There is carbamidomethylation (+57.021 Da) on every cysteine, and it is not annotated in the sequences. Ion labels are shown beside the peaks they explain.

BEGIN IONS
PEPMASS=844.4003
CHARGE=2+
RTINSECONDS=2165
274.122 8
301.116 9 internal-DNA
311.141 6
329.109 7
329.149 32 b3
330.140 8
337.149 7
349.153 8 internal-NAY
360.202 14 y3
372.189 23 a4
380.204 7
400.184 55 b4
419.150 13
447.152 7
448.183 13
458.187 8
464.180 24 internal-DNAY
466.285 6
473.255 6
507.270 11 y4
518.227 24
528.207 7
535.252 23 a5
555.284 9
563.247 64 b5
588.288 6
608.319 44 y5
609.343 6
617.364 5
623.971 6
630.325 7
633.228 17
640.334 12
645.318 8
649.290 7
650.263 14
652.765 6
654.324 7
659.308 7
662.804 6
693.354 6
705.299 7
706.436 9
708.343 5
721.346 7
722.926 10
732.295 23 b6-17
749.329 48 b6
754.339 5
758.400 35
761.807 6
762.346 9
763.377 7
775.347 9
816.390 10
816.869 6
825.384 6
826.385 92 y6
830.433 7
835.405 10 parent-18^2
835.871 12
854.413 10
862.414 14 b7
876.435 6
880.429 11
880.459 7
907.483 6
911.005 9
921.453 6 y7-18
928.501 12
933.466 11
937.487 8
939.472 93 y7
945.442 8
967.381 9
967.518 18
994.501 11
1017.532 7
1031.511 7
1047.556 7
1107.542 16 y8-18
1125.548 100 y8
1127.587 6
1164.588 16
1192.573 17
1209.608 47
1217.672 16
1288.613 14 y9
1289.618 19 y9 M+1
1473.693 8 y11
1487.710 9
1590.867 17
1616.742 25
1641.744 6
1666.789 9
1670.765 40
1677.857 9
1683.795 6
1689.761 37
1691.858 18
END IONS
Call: VDNAYWLW[+31.9898]TFQGR
Certainty: strong, 90%
Close rivals: none found
Calculated monoisotopic mass: 1686.7791 Da
Share of listed intensity explained: 48%
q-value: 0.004
Protein: Eukaryotic translation initiation factor 3 subunit B (Eif3b, Q8JZQ9)
Protein's organism: Mus musculus
Neutral mass: 1686.786 Da
Order taken from the database: V1-D2, Q11-R13

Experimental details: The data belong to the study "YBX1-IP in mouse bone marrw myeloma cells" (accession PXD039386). The sample analysed here came from Mus musculus. Experimental condition: material: bone marrow myeloma cells; treatment: immunoprecipitation with anti-YBX1 antibody; extract: YBX1 immunoprecipitate, in-gel trypsin digest. Protein cleavage by trypsin. The mass spectrometer used was Q Exactive HF, with CID as the fragmentation method.